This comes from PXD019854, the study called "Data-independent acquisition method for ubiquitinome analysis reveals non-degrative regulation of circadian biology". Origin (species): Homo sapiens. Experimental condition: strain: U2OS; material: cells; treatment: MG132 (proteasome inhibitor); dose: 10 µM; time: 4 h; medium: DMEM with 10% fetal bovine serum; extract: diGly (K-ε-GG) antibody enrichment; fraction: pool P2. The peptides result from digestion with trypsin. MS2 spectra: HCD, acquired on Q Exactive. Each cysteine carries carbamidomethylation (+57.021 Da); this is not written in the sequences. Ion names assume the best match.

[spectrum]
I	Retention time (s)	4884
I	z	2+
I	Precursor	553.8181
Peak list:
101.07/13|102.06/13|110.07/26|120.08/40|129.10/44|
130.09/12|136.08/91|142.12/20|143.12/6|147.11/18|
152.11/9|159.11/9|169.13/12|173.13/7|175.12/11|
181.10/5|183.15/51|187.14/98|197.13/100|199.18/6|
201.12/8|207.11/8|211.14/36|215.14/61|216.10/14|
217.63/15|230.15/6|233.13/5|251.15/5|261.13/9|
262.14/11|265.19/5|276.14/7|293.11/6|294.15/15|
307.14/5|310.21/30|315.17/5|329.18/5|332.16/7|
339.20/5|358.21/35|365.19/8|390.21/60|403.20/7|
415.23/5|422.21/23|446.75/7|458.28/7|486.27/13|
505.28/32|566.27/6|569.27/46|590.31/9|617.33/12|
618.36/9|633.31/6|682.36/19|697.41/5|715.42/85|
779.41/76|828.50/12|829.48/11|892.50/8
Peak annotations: 147.11 (y1 +K), 294.15 (y2 +M(ox)), 365.19 (y3 +A), 422.21 (y4 +G), 569.27 (y5 +F), 682.36 (y6 +L), 779.41 (y7 +P), 390.21 (y7(2+)), 892.50 (y8 +L), 446.75 (y8(2+)), 215.14 (b2 +LT), 129.10 (y1-18), 130.09 (y1-17), 230.15 (y2-64), 276.14 (y2-18), 358.21 (y4-64), 505.28 (y5-64), 618.36 (y6-64), 715.42 (y7-64), 828.50 (y8-64), 197.13 (b2-18), 310.21 (b3-18), 187.14 (a2), 183.15 (internal LP-28), 211.14 (internal LP), 415.23 (internal PLFG), 486.27 (internal PLFGA), 633.31 (internal PLFGAM(ox)), 120.08 (Imm-F)
Plausible peptides:
#1 LTLPLFGAM(ox)K | secure, 99%
Modified residues: oxidation on M9
Theoretical neutral mass: 1105.6206 Da
Share of listed intensity explained: 71%
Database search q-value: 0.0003
From protein: Kanadaptin (SLC4A1AP, Q9BWU0)
Position in protein: 549-558
Taxon: Homo sapiens
Precursor neutral mass: 1105.622 Da